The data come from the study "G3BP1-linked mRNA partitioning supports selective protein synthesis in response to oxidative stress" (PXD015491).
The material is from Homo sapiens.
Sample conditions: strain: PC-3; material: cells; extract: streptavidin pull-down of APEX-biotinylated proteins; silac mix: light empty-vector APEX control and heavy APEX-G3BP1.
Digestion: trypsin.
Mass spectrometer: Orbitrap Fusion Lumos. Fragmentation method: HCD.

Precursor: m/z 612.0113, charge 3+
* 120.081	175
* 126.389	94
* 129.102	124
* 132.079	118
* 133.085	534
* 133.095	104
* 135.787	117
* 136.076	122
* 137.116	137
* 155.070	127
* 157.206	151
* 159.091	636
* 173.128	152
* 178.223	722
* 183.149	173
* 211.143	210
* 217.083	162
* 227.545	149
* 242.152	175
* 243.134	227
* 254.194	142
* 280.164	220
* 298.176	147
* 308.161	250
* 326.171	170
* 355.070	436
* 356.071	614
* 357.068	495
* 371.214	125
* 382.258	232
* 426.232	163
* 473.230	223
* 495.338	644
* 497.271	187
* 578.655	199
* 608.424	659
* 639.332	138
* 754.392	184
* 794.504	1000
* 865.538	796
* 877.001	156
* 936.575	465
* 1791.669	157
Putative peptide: ETLEPLSQAAWLLQVK[Label:13C(6)15N(2)], 99%
Modifications: a heavy SILAC label on K16
Molecular formula: C78[13C]6H136N18[15N]2O25
Precursor error: -0.4 ppm
Cleavages seen: 8 of 15
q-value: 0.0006
Protein: Unconventional myosin-Vc (MYO5C, Q9NQX4)
Protein's organism: Homo sapiens
Observed mass: 1833.012 Da
Order not fixed by the main ion series: E1-E4, P5-Q8, V15-K16
Identified fragments:
  137.116 y1-H2O
  159.091 imm(W)
  183.149 int(PL-CO)
  211.143 int(PL)
  242.152 int(LQ)
  243.134 int(LE)
  254.194 y2
  280.164 int(PLS-H2O)
  298.176 int(PLS)
  326.171 b3-H2O
  382.258 y3
  426.232 int(PLSQ)
  473.230 b4
  495.338 y4
  497.271 int(PLSQA)
  608.424 y5
  794.504 y6
  865.538 y7
  936.575 y8